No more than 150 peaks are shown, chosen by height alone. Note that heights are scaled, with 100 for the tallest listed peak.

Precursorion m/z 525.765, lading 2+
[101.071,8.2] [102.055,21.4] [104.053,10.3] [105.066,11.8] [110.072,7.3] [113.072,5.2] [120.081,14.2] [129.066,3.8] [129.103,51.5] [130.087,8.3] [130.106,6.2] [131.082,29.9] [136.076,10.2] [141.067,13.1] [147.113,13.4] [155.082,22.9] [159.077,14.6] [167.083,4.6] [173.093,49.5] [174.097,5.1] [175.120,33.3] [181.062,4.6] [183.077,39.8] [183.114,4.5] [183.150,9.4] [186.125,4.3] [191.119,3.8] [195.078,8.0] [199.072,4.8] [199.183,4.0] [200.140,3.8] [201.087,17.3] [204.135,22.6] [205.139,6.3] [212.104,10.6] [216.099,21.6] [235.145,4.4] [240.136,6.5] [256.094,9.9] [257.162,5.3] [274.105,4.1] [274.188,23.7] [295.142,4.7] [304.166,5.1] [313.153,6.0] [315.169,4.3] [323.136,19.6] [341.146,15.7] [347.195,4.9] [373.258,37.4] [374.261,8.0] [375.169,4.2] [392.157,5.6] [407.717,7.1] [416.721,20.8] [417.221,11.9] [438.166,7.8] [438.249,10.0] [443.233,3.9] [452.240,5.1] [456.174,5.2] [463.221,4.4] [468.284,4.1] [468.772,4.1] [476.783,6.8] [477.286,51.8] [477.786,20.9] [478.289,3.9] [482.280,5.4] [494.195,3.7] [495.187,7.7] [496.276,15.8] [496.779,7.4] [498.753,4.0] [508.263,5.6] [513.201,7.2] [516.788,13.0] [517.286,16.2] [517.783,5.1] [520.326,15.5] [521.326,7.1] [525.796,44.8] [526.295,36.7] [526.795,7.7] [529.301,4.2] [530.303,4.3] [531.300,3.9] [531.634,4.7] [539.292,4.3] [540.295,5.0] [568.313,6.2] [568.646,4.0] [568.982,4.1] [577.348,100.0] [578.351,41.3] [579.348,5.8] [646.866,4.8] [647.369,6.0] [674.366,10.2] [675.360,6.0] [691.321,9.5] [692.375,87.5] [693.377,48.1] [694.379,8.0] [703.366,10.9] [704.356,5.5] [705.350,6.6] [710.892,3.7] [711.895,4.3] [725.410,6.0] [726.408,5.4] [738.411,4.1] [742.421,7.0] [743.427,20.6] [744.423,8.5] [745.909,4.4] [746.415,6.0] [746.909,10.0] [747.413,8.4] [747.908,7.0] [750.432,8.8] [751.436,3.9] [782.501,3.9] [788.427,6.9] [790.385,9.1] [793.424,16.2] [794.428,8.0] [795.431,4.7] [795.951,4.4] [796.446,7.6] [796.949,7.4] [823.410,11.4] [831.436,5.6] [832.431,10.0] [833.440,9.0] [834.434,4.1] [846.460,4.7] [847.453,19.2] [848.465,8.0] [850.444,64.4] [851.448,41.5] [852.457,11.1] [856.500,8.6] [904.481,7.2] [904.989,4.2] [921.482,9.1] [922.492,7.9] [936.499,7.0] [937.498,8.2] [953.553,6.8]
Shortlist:
* EAGTDGFVVR (0.99)
Chemical formula: C45H71N13O16; Calculated mass: 1049.5142 Da; Bonds covered: 9 of 9; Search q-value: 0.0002
Peaks accounted for:
int. AG-CO	101.07
a1	102.06
immonium F	120.08
int. AG	129.07
int. GT-CO	131.08
int. GT-H2O	141.07
int. GT	159.08
a2	173.09
a2 13C	174.10
y1	175.12
b2-H2O	183.08
b2	201.09
int. GTD-H2O	256.09
y2-NH3	257.16
int. GTD	274.11
y2	274.19
int. GFV	304.17
b4-H2O	341.15
y3	373.26
y3 13C	374.26
y8-H2O++	416.72
y8-H2O++ 13C	417.22
y9-H2O++	452.24
b5-H2O	456.17
b6-H2O	513.20
y4	520.33
y4 13C	521.33
y5	577.35
y5 13C	578.35
y6-H2O	674.37
y6	692.38
y6 13C	693.38
y6 13C2	694.38
y7	793.42
y7 13C	794.43
y7 13C2	795.43
y8-H2O	832.43
y8-H2O 13C	833.44
y8	850.44
y8 13C	851.45
y8 13C2	852.46
y9	921.48
y9 13C	922.49

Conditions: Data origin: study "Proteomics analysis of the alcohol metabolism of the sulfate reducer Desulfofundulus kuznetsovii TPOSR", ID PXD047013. Sample: Desulfofundulus sp. TPOSR. Conditions of this sample: strain: TPOSR (DSM 110707); genome: GCF_011393055.1; material: cells; treatment: lactate (20 mM) as electron donor; time: mid-exponential phase. Digestion of the proteins employed trypsin. Precursors were fragmented using HCD; instrument: Orbitrap Exploris 480.